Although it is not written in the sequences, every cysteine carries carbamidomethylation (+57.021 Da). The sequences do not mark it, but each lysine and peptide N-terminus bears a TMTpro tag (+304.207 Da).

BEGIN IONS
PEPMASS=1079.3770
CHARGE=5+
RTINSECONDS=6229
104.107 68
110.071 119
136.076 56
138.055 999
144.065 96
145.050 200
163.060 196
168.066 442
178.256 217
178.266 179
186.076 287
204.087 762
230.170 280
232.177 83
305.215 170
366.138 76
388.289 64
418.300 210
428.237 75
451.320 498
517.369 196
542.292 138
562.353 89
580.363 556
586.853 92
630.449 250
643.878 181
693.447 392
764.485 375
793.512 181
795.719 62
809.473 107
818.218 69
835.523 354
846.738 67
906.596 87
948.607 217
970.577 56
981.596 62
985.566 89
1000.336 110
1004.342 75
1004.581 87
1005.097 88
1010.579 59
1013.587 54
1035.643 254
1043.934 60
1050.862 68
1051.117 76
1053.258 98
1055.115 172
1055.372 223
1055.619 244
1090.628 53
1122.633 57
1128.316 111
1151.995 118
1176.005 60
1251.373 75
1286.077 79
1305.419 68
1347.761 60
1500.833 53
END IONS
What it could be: {"LVLYLEHNLEKN[Glycan:HexNAc2Hex6]STKEEILAALEK": "probable"}
Elemental formula: C210[13C]28H395N37[15N]8O92; Matched intensity: 69%; Bond coverage: 15 of 23; Observed mass: 5391.849 Da; Stretches of unproven order: L9-N12, S13-I18
Ions assigned:
110.071,H immonium
136.076,Y immonium
138.055,oxonium HexNAc fragment
144.065,oxonium HexNAc fragment
168.066,oxonium HexNAc-2H2O
186.076,oxonium HexNAc-H2O
204.087,oxonium HexNAc
305.215,tag ion
366.138,oxonium HexHexNAc
418.300,b1
451.320,y1
517.369,b2
562.353,y2-H2O
580.363,y2
586.853,b7^2+
630.449,b3
643.878,b8^2+
693.447,y3
764.485,y4
793.512,b4
835.523,y5
906.596,b5
948.607,y6
970.577,y12^2+
1004.342,Y0^4+
1035.643,b6
1055.115,Y1^4+
1055.372,Y1^4+ M+1
1055.619,Y1^4+ M+2

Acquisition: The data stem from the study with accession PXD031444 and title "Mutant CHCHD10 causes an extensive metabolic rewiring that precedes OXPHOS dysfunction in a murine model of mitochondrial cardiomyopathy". Sampled organism(s): Mus musculus. Sample conditions: material: heart. The proteins underwent trypsin digestion. MS/MS on Orbitrap Fusion Lumos, fragmentation by HCD.